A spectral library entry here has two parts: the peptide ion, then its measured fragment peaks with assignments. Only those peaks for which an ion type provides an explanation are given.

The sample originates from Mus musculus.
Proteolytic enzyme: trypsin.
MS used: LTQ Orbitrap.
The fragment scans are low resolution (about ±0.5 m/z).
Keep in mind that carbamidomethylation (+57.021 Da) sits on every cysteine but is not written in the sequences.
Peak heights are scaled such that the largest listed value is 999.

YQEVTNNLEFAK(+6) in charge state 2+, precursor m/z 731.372
275.03 : 129 (b_2-NH3); 292.12 : 243 (b_2); 371.08 : 94 (y_3); 421.23 : 245 (b_3 or y_7++); 500.36 : 96 (y_4); 520.11 : 166 (b_4); 603.26 : 69 (b_5-H2O); 613.29 : 126 (y_5)
640.90 : 101 (y_11-H2O++); 722.09 : 986 (precursor-H2O++); 841.26 : 229 (y_7); 842.23 : 96 (y_7 isotope); 942.30 : 536 (y_8); 943.38 : 255 (y_8 isotope); 1041.34 : 488 (y_9); 1042.37 : 278 (y_9 isotope)
1074.49 : 51 (b_9-NH3); 1091.34 : 68 (b_9); 1170.30 : 999 (y_10); 1171.39 : 444 (y_10 isotope)
ID confidence: 99%